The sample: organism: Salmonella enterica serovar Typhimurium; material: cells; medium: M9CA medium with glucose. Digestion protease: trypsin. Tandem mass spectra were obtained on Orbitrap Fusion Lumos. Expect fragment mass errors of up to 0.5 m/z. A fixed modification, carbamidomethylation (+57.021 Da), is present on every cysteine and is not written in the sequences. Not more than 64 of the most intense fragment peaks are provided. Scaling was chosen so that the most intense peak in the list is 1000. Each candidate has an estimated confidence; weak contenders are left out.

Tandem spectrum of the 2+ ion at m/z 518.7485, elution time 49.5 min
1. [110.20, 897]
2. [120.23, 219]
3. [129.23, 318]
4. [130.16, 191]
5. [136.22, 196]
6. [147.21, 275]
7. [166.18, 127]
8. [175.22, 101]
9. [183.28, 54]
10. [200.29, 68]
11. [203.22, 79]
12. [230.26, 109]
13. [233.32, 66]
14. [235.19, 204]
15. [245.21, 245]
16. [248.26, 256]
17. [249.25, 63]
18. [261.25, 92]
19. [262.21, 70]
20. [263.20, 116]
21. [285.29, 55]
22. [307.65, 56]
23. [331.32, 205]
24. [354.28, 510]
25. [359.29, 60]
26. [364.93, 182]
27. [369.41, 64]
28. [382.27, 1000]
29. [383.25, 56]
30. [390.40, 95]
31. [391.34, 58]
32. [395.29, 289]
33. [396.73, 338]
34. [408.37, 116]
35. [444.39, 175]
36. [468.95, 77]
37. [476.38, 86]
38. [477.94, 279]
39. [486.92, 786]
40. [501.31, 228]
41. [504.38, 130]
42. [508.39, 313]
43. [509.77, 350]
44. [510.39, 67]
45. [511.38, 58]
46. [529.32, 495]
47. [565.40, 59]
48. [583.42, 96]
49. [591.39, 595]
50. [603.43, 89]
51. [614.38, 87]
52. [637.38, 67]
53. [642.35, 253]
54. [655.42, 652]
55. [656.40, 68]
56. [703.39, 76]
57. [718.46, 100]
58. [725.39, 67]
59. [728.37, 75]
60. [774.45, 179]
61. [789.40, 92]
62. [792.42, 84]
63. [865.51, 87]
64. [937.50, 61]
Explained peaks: 110.20 = H immonium | 129.23 = y_1-H2O | 147.21 = y_1 | 230.26 = y_2-H2O | 245.21 = b_2 | 248.26 = y_2 | 354.28 = a_3 | 382.27 = b_3 | 383.25 = b_3 13C | 395.29 = y_3 | 396.73 = y_6 2+ | 501.31 = a_4 | 508.39 = y_4 | 509.77 = prec-H2O 2+ | 529.32 = b_4 | 614.38 = a_5 | 637.38 = y_5-H2O | 642.35 = b_5 | 655.42 = y_5 | 656.40 = y_5 13C | 774.45 = y_6-H2O | 789.40 = b_6 | 792.42 = y_6
Call: FN[Ammonia-loss]HFIM[Oxidation]TK (0.65)
Precursor neutral mass: 1035.482 Da